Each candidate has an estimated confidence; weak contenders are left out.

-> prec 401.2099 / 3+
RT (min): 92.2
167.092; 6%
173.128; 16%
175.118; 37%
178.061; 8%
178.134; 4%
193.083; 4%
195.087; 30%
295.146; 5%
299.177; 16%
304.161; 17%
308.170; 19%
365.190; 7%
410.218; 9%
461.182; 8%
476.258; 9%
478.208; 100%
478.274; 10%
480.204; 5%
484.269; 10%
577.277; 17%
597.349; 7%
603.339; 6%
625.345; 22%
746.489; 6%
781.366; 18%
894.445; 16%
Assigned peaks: 175.118 [y1 +R], 304.161 [y2 +E], 478.208 [y3 +C(pam)], 577.277 [y4 +V], 781.366 [y6 +GF], 894.445 [y7 +L], 308.170 [b3 +IGH], 478.274 [b5 +LG], 625.345 [b6 +F], 461.182 [y3-NH3], 597.349 [a6], 167.092 [int. GH-CO], 195.087 [int. GH], 365.190 [int. GHLG]
First choice: IGHLGFVC(pam)ER
Confidence: 90%
Chemical formula: C53H84N16O14S
Calculated mass: 1200.6074 Da
Error: +0.4 ppm
Matched intensity: 76%
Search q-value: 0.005

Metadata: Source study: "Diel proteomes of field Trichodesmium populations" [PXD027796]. Experimental condition: organism: Trichodesmium; material: colonies of mixed morphology; setting: open ocean surface, subtropical Atlantic; extract: SDS protein extract, tryptic digest. Proteolysis was carried out with trypsin. Analysis was carried out on Q Exactive HF.